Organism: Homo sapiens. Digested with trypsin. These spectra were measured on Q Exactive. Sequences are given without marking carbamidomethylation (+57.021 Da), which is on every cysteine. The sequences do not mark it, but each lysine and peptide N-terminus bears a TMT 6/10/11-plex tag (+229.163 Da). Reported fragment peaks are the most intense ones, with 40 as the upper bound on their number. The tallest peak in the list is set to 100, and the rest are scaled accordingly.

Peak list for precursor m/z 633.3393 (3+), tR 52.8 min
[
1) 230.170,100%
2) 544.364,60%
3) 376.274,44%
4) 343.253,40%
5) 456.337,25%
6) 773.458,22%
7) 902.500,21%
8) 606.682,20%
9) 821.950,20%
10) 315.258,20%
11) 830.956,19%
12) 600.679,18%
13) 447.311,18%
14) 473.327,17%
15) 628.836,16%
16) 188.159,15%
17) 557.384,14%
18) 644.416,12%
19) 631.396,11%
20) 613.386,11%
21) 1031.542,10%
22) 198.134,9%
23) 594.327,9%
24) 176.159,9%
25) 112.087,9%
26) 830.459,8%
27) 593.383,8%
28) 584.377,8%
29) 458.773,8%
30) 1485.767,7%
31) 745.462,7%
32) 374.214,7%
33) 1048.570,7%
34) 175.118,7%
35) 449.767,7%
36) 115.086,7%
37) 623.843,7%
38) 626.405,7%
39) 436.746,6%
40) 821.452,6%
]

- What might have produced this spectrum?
  LITSEEERS[Phospho]PAK (near certain, 99%)

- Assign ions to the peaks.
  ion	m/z
tag ion	230.170
y3	544.364
y1	376.274
b1	343.253
b2	456.337
b5	773.458
b6	902.500
a1	315.258
p-H3PO4^3+	600.679
y2	447.311
b9-H3PO4^2+	628.836
b3	557.384
b4	644.416
y4-H3PO4	613.386
b7	1031.542
b8^2+	594.327
Imm-R-NH3	112.087
a5	745.462
y6-H3PO4^2+	449.767
b4-H2O	626.405